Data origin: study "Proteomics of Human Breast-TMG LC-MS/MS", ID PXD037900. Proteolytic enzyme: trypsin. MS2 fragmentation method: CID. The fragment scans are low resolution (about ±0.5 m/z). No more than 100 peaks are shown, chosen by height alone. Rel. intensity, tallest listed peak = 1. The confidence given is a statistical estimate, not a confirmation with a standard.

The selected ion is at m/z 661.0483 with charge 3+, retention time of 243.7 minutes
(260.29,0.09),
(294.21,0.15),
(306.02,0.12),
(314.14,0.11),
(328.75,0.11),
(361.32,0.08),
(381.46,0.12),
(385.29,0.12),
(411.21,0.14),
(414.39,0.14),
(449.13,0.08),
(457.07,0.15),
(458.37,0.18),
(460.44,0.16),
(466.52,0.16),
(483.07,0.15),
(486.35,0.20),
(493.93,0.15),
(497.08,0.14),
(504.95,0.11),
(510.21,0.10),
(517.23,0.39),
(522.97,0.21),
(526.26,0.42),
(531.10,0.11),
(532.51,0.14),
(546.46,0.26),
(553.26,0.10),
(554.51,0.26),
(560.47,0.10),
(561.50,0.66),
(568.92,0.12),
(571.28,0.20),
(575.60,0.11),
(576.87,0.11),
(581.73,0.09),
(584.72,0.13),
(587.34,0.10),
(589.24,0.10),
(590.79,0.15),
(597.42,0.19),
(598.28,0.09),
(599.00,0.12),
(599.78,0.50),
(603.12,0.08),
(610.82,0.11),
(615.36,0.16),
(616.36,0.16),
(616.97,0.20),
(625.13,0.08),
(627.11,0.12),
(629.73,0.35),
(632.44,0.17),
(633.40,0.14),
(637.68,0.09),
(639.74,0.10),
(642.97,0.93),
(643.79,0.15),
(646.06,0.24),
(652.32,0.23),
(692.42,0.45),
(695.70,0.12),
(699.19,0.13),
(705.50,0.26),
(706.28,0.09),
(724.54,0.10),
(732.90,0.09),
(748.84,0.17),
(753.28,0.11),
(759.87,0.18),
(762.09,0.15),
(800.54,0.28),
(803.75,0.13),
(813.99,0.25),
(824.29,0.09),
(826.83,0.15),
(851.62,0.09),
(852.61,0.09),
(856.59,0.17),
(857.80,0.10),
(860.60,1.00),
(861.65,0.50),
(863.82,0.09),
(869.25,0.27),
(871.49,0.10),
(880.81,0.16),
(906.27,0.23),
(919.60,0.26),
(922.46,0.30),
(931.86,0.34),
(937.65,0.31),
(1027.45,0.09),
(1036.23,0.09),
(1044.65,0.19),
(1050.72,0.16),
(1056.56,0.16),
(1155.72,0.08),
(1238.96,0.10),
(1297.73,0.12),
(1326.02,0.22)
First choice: GIVDTLPAGILAGFPVVDVK 0.99
Modifications: none; Calculated monoisotopic mass: 1980.1296 Da; Explained intensity: 31%; Backbone bonds with an ion: 10 of 19; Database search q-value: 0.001
Assignments: 361.32 y(3), 460.44 y(4), 803.75 y(7), 860.60 y(8), 931.86 y(9), 522.97 y(10)^2+, 748.84 y(15)^2+, 906.27 y(18)^2+, 385.29 b(4), 486.35 b(5), 937.65 b(10), 1050.72 b(11), 526.26 b(11)^2+, 561.50 b(12)^2+, 1326.02 b(14), 517.23 b(11)-H2O^2+, 599.78 b(6) or y(12)-NH3^2+, 861.65 y(8) iso1